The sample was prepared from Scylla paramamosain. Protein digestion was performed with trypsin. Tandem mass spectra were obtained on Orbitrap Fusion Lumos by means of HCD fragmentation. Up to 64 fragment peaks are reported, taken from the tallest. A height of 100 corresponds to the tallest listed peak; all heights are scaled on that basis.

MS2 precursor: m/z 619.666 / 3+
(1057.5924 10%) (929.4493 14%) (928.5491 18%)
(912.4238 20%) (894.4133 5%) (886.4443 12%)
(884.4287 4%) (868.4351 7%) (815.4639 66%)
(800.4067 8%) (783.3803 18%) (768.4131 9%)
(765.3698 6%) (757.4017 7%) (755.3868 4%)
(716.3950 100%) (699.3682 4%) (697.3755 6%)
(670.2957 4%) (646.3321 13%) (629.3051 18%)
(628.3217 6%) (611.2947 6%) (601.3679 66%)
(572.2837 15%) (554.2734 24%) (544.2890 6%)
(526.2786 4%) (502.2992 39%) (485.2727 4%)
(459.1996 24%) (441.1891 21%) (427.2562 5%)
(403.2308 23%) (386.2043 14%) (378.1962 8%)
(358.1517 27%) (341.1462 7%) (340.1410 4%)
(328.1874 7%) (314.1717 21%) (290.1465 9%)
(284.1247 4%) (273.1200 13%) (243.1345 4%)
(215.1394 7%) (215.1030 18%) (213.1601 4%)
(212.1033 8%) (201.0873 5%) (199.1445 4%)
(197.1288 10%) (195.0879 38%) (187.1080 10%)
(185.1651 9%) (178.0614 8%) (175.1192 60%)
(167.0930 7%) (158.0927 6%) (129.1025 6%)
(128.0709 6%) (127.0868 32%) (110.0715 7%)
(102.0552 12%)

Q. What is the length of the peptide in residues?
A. Peptide length = 16 residues.

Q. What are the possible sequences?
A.
* GHYTIGK(+43.01)EIVDVVLDR - probable, 90%

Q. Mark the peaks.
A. 102.0552 -> Imm-E, 110.0715 -> Imm-H, 158.0927 -> y1-NH3, 167.0930 -> a2, 175.1192 -> y1, 185.1651 -> int(IV-CO), 187.1080 -> int(VD-CO), 195.0879 -> b2, 197.1288 -> int(TI-H2O), 199.1445 -> int(VV), 213.1601 -> int(IV), 215.1030 -> int(VD), 215.1394 -> int(TI), 243.1345 -> int(EI), 273.1200 -> y2-NH3, 290.1465 -> y2, 314.1717 -> int(VDV), 328.1874 -> int(IVD), 340.1410 -> b3-H2O, 358.1517 -> b3, 386.2043 -> y3-NH3, 403.2308 -> y3, 427.2562 -> int(IVDV), 441.1891 -> b4-H2O, 459.1996 -> b4, 485.2727 -> y4-NH3, 502.2992 -> y4, 544.2890 -> a5, 554.2734 -> b5-H2O, 572.2837 -> b5, 601.3679 -> y5, 611.2947 -> b6-H2O, 629.3051 -> b6, 699.3682 -> y6-NH3, 716.3950 -> y6, 783.3803 -> b7-NH3, 800.4067 -> b7, 815.4639 -> y7, 912.4238 -> b8-NH3, 928.5491 -> y8, 929.4493 -> b8, 1057.5924 -> y9

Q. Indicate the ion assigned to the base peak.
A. The identity of the m/z 716.3950 peak is y6: the last 6 residues (DVVLDR), charge 1+.

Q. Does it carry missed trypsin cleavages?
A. Count: 0.

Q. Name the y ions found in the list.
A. y1, y2, y3, y4, y5, y6, y7, y8 and y9.